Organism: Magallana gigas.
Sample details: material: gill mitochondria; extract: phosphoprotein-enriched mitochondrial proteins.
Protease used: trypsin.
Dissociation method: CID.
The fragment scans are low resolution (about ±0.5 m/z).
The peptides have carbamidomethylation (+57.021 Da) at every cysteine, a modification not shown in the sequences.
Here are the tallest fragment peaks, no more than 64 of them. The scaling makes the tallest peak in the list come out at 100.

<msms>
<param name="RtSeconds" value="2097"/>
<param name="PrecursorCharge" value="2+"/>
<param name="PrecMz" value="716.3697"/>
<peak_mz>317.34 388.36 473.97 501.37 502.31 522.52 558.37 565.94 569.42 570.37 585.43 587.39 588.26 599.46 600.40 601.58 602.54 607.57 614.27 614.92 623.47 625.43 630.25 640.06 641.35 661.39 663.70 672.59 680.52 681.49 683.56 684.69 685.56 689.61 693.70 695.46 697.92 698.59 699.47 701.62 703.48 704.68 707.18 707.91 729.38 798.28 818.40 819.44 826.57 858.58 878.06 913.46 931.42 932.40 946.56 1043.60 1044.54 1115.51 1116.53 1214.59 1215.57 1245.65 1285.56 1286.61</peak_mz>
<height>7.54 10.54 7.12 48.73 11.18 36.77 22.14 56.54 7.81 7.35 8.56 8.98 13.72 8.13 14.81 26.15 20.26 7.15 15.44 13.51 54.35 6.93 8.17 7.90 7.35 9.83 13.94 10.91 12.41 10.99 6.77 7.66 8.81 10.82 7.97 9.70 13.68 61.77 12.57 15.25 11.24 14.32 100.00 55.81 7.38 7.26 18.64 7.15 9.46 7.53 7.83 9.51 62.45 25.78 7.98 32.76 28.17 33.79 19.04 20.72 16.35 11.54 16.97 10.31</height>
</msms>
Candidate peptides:
1. SVDSPKDSDIAVAK (99%)
Mods: none
Molecular formula: C60H102N16O24
Calculated monoisotopic mass: 1430.7253 Da
Precursor error: -0.3 ppm
Matched intensity: 58%
Cleavages seen: 11 of 13
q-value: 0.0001
Protein's organism: Magallana gigas
Observed mass: 1430.725 Da
Order taken from the database: S1-V2, S8-D9
Fragment assignments: 707.18 [parent-H2O(2+)], 931.42 [b9], 565.94 [y11(2+)], 623.47 [y12(2+)], 501.37 [y5], 522.52 [y10(2+)], 1115.51 [b11], 1043.60 [y10], 932.40 [b9+i], 558.37 [b11(2+)], 1214.59 [b12], 1116.53 [b11+i], 818.40 [y8], 1285.56 [b13], 1215.57 [b12+i], 614.27 [b6], 1245.65 [y12], 703.48 [y7], 502.31 [y5+i], 388.36 [y4], 1286.61 [b13+i], 913.46 [b9-H2O], 946.56 [y9], 317.34 [y3], 729.38 [b7], 798.28 [b8-H2O], 819.44 [y8+i], 473.97 [y9(2+)]